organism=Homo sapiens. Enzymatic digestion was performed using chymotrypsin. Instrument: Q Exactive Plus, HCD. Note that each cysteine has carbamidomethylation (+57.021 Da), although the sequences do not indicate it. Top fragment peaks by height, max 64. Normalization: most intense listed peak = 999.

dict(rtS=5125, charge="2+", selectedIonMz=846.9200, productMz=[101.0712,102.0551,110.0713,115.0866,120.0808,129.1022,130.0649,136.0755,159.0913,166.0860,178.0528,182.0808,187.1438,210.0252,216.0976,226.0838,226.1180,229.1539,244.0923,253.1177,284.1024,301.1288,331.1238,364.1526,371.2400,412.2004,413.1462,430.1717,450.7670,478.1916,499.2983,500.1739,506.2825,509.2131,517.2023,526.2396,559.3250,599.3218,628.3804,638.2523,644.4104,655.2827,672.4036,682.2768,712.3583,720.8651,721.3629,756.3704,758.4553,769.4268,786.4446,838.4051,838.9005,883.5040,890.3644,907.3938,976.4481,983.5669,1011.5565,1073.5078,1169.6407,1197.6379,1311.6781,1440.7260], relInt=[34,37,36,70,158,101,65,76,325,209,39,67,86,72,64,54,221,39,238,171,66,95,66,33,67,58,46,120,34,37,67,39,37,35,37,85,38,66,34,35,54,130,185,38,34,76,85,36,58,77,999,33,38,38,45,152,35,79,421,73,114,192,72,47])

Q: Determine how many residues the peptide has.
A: The peptide is 14 residues long.

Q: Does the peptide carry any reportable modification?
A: No.

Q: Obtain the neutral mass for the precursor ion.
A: 1691.825 Da, calculated as (m/z − 1.00728) × 2.

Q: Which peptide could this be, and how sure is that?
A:
* TIRSTLNPQWNESF (99%)

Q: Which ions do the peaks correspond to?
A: 101.0712 immonium Q | 102.0551 immonium E | 120.0808 immonium F | 159.0913 immonium W | 166.0860 y1 | 187.1438 a2 | 216.0976 int. NE-28 | 226.0838 int. NE-18 | 226.1180 int. PQ | 244.0923 int. NE | 253.1177 y2 | 301.1288 int. WN | 331.1238 int. NES | 364.1526 y3-18 | 371.2400 b3 | 412.2004 int. PQW | 430.1717 int. WNE | 478.1916 y4-18 | 506.2825 b9^2 | 517.2023 int. WNES | 526.2396 int. NPQW | 559.3250 b5 | 599.3218 b10^2 | 644.4104 a6 | 655.2827 int. PQWNE | 672.4036 b6 | 682.2768 y5 | 712.3583 b12-17^2 | 720.8651 b12^2 | 721.3629 b12^2 M+1 | 758.4553 a7 | 769.4268 b7-17 | 786.4446 b7 | 838.4051 precursor-17^2 | 838.9005 precursor-17^2 M+1 | 883.5040 b8 | 890.3644 y7-17 | 907.3938 y7 | 983.5669 a9 | 1011.5565 b9 | 1169.6407 a10 | 1197.6379 b10 | 1311.6781 b11 | 1440.7260 b12

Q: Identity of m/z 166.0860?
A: The signal at m/z 166.0860 corresponds to y1, namely the last residue (F), charge 1+.